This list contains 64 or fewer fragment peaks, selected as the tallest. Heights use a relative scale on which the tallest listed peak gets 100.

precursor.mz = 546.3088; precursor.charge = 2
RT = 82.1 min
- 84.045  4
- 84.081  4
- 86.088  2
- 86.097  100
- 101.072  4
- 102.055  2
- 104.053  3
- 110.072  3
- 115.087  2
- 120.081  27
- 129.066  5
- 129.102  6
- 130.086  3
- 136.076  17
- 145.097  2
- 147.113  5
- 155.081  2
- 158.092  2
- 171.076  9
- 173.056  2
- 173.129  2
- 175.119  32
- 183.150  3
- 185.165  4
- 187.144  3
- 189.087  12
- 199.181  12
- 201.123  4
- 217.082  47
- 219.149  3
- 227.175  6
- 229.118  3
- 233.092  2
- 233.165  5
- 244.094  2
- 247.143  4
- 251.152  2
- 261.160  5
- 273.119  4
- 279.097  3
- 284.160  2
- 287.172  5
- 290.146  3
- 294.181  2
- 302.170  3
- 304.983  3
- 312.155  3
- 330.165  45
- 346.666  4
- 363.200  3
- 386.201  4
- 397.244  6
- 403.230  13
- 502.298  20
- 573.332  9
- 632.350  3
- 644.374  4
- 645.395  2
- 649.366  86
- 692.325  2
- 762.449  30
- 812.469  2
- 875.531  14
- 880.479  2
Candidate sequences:
1. TDLIFVLDR	0.99
Modified residues: none | Calculated monoisotopic mass: 1090.6023 Da | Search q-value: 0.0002 | Observed mass: 1090.603 Da
Fragment annotation:
- 84.045  4 "?"
- 84.081  4 "?"
- 86.088  2 "?"
- 86.097  100 "imm. L/I"
- 101.072  4 "?"
- 102.055  2 "?"
- 104.053  3 "?"
- 110.072  3 "?"
- 115.087  2 "?"
- 120.081  27 "imm. F"
- 129.066  5 "?"
- 129.102  6 "?"
- 130.086  3 "?"
- 136.076  17 "?"
- 145.097  2 "?"
- 147.113  5 "?"
- 155.081  2 "?"
- 158.092  2 "y1-NH3"
- 171.076  9 "?"
- 173.056  2 "?"
- 173.129  2 "?"
- 175.119  32 "y1"
- 183.150  3 "?"
- 185.165  4 "?"
- 187.144  3 "?"
- 189.087  12 "a2"
- 199.181  12 "internal LI-CO"
- 201.123  4 "internal DL-CO"
- 217.082  47 "b2"
- 219.149  3 "internal FV-CO"
- 227.175  6 "internal LI"
- 229.118  3 "internal DL"
- 233.092  2 "?"
- 233.165  5 "internal IF-CO"
- 244.094  2 "?"
- 247.143  4 "internal FV"
- 251.152  2 "?"
- 261.160  5 "internal IF"
- 273.119  4 "y2-NH3"
- 279.097  3 "?"
- 284.160  2 "?"
- 287.172  5 "?"
- 290.146  3 "y2"
- 294.181  2 "?"
- 302.170  3 "a3"
- 304.983  3 "?"
- 312.155  3 "b3-H2O"
- 330.165  45 "b3"
- 346.666  4 "?"
- 363.200  3 "?"
- 386.201  4 "y3-NH3"
- 397.244  6 "?"
- 403.230  13 "y3"
- 502.298  20 "y4"
- 573.332  9 "?"
- 632.350  3 "?"
- 644.374  4 "?"
- 645.395  2 "?"
- 649.366  86 "y5"
- 692.325  2 "?"
- 762.449  30 "y6"
- 812.469  2 "?"
- 875.531  14 "y7"
- 880.479  2 "?"

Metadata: Peptides were produced with trypsin as the protease. Spectra were acquired by HCD fragmentation; the instrument was Q Exactive HF-X.